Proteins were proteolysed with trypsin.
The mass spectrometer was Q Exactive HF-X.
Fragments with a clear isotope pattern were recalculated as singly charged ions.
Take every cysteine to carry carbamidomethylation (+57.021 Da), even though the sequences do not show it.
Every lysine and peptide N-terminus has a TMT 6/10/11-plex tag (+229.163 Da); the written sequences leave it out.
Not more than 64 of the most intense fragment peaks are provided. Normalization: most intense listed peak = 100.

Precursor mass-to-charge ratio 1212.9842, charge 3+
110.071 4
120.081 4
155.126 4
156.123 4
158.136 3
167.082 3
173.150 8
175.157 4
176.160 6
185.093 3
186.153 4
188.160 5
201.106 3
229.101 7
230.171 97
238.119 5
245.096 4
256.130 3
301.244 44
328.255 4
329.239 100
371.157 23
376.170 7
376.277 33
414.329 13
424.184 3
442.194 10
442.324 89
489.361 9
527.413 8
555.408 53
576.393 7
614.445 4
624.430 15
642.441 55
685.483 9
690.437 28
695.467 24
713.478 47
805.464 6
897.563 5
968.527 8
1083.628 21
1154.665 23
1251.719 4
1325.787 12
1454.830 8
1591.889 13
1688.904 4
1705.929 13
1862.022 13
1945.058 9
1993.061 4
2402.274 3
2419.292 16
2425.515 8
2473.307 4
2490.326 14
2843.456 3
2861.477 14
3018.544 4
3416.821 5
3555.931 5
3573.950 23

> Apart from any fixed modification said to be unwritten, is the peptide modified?
Yes, record oxidation on M12.

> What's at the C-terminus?
Lysine (K).

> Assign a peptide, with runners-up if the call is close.
VIISAPSADAPM[Oxidation]FVMGVNHEKYDNSLK
Confidence: probable
Lower-ranked matches: VIISAPSADAPMFVM[Oxidation]GVNHEKYDNSLK - outside chance
The peaks do not settle the modification site.

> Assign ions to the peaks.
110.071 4 immonium H
120.081 4 immonium F
155.126 4 unassigned
156.123 4 unassigned
158.136 3 unassigned
167.082 3 PS-H2O internal
173.150 8 unassigned
175.157 4 unassigned
176.160 6 unassigned
185.093 3 PS internal
186.153 4 unassigned
188.160 5 unassigned
201.106 3 unassigned
229.101 7 unassigned
230.171 97 tag ion
238.119 5 SAP-H2O internal
245.096 4 PM[Oxidation] internal
256.130 3 SAP internal
301.244 44 a1
328.255 4 unassigned
329.239 100 b1
371.157 23 PSAD internal
376.170 7 unassigned
376.277 33 y1
414.329 13 a2
424.184 3 unassigned
442.194 10 PSADA internal
442.324 89 b2
489.361 9 y2
527.413 8 a3
555.408 53 b3
576.393 7 y3
614.445 4 a4
624.430 15 b4-H2O
642.441 55 b4
685.483 9 a5
690.437 28 y4
695.467 24 b5-H2O
713.478 47 b5
805.464 6 y5
897.563 5 b7
968.527 8 y6
1083.628 21 b9
1154.665 23 b10
1251.719 4 b11
1325.787 12 y7
1454.830 8 y8
1591.889 13 y9
1688.904 4 y10-NH3
1705.929 13 y10
1862.022 13 y12
1945.058 9 unassigned
1993.061 4 y13
2402.274 3 unassigned
2419.292 16 y17-CH4SO
2425.515 8 unassigned
2473.307 4 unassigned
2490.326 14 y18-CH4SO
2843.456 3 unassigned
2861.477 14 unassigned
3018.544 4 y24-CH4SO
3416.821 5 unassigned
3555.931 5 unassigned
3573.950 23 unassigned

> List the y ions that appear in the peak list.
y1, y2, y3, y4, y5, y6, y7, y8, y9, y10, y12 and y13.